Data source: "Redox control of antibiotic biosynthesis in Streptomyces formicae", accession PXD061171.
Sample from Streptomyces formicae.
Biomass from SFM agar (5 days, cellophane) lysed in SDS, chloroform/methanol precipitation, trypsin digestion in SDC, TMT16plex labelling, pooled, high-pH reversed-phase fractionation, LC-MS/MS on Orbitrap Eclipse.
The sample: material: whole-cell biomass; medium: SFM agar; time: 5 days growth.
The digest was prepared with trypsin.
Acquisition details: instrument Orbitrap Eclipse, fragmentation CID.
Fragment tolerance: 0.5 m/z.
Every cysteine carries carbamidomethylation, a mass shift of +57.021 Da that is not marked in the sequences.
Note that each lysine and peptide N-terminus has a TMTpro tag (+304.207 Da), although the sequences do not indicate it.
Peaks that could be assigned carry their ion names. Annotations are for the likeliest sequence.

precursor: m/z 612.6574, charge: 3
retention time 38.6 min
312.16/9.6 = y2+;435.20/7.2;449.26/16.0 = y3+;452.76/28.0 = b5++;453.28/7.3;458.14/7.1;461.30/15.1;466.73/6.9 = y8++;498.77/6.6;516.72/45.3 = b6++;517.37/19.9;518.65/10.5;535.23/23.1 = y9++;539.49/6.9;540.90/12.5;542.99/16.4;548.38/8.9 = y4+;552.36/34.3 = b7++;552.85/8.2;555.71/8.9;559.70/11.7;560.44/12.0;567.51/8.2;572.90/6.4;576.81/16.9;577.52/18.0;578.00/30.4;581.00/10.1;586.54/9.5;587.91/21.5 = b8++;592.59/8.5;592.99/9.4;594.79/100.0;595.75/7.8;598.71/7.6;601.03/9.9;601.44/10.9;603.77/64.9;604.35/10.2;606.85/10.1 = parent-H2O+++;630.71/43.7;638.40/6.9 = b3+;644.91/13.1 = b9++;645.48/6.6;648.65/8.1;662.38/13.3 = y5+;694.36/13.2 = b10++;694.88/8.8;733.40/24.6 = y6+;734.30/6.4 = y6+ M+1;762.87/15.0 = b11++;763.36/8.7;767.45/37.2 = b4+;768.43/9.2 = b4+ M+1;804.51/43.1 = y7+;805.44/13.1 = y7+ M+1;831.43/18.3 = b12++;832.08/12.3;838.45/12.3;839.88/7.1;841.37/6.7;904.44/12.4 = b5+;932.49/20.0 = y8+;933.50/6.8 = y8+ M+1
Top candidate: SFVEHQAANVHHR
Confidence: almost certain
PTMs: only the fixed ones | Molecular formula: C74[13C]7H123N25[15N]2O22 | Matched intensity: 43% | Cleavages seen: 10 of 12 | Species: Streptomyces formicae | Neutral mass: 1834.950 Da | Residues whose order the peaks leave open: S1-V3